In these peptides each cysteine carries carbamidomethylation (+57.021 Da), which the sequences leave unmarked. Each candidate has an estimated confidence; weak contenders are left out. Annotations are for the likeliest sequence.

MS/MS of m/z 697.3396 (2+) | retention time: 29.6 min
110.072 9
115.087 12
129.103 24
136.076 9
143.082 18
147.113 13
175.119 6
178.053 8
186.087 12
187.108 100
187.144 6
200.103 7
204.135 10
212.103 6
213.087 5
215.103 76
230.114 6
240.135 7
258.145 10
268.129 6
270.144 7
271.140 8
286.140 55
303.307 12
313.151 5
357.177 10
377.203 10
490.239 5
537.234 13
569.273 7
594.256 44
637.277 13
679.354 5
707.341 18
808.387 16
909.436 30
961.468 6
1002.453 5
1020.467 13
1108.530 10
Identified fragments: 187.108 [a(2)]; 215.103 [b(2)]; 286.140 [b(3)]; 594.256 [y(5)]; 909.436 [y(8)]; 129.103 [y(1)-H2O]; 707.341 [y(6)]; 143.082 [int(AA)]; 808.387 [y(7)]; 537.234 [y(4)]; 1020.467 [y(9)-NH3]; 147.113 [y(1)]; 115.087 [int(AA-CO)]; 357.177 [b(4)]; 258.145 [a(3)]; 1108.530 [y(10)]; 377.203 [y(3)]; 271.140 [int(AAQ)]; 200.103 [int(AQ)]; 212.103 [int(QT-H2O)]; 268.129 [b(3)-H2O]; 230.114 [int(QT)]
Assignment: DVAAQTTLGCTEK
How sure: 99%
Modifications: only the fixed ones | Theoretical neutral mass: 1392.6555 Da | Precursor mass error: +6.6 ppm | Intensity explained: 79% | Bonds covered: 10 of 12 | Source protein: KN motif and ankyrin repeat domain-containing protein 3 (Kank3, Q9Z1P7) | Observed mass: 1392.665 Da | Residues the ladder does not order: D1-V2, T11-E12

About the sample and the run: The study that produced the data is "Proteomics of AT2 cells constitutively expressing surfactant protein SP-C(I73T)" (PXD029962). Organism: Mus musculus. Experimental condition: strain: C57BL/6J; material: isolated lung alveolar type 2 cells; genotype: Sftpc I73T knock-in with Emc3 deletion in AT2 cells (I73T/CreERT;Emc3 flox/flox). Proteolysis was carried out with trypsin. Spectra were recorded on Q Exactive HF using HCD fragmentation.